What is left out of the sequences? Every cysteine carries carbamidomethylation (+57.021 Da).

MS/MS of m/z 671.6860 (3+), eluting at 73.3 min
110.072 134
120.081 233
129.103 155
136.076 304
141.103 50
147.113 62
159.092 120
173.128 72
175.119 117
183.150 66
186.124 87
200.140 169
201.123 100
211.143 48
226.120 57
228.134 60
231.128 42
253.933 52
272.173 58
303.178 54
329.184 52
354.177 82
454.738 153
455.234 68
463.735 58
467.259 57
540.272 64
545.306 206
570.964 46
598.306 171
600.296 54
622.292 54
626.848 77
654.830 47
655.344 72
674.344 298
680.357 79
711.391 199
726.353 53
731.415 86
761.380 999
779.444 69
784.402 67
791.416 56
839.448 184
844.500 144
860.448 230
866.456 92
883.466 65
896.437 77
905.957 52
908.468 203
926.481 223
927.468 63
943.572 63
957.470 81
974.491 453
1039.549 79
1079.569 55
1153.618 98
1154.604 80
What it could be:
1) LPQQMLQSLNVSEELQR	0.98
Mods: none
Monoisotopic mass: 2012.0361 Da
Matched intensity: 58%
Backbone bonds with an ion: 13 of 16
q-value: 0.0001
Organism: Mus musculus
Neutral mass: 2012.036 Da
Order not shown by the fragments: L1-P2, E14-L15
Fragment matches: 761.380 (y6), 974.491 (y8), 674.344 (y5), 860.448 (y7), 926.481 (b8), 545.306 (y4), 908.468 (b8-H2O), 711.391 (b6), 839.448 (b7), 598.306 (b5), 200.140 (internal LN-CO), 175.119 (y1), 201.123 (internal SL), 1153.618 (b10), 354.177 (internal PQQ), 957.470 (y8-NH3), 1039.549 (b9), 173.128 (internal SL-CO), 183.150 (a2), 228.134 (internal LN), 226.120 (internal PQ), 467.259 (b4), 303.178 (y2), 329.184 (internal LQS), 211.143 (b2)

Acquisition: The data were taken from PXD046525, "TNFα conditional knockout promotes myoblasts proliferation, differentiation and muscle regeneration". organism=Mus musculus. Digestion was done with trypsin. MS instrument: Orbitrap Exploris 480 | fragmentation: HCD.